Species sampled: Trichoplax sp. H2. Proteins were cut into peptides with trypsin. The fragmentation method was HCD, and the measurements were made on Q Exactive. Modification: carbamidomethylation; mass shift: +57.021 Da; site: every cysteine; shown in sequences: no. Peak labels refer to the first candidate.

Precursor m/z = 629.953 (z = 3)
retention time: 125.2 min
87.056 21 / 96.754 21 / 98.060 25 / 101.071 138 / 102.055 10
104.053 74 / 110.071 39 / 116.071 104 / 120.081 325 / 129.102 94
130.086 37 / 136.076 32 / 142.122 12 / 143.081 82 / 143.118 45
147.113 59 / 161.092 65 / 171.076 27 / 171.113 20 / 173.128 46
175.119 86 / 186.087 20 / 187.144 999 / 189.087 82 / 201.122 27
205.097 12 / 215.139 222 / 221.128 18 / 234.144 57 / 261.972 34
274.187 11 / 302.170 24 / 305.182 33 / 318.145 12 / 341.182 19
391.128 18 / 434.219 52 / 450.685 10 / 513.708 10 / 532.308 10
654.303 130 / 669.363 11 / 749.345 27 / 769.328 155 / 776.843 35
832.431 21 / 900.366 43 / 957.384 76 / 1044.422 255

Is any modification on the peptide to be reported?
No, nothing to report.

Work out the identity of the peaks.
y1 +K (147.113) | y2 +S (234.144) | y3 +A (305.182) | y5 +NI (532.308) | y6 +H (669.363) | y7 +Y (832.431) | y13^2 (776.843) | b2 +ST (189.087) | y1-H2O (129.102) | y1-NH3 (130.086) | y4-NH3^2 (201.122) | b2-H2O (171.076) | b3-H2O (318.145) | a2 (161.092) | Imm-N (87.056) | Imm-Q (101.071) | Imm-H (110.071) | Imm-F (120.081) | Imm-Y (136.076)

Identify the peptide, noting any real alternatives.
STFGQNCNFYHNIASK, very high, 99%
Another precursor seems to contribute: TLSGMDGYCVR [z=2] - y1 (175.119) | b2 (215.139) | y2 (274.187) | b3 (302.170) | y3 (434.219) | y5 (654.303) | y6 (769.328) | y7 (900.366) | y8 (957.384) | y9 (1044.422)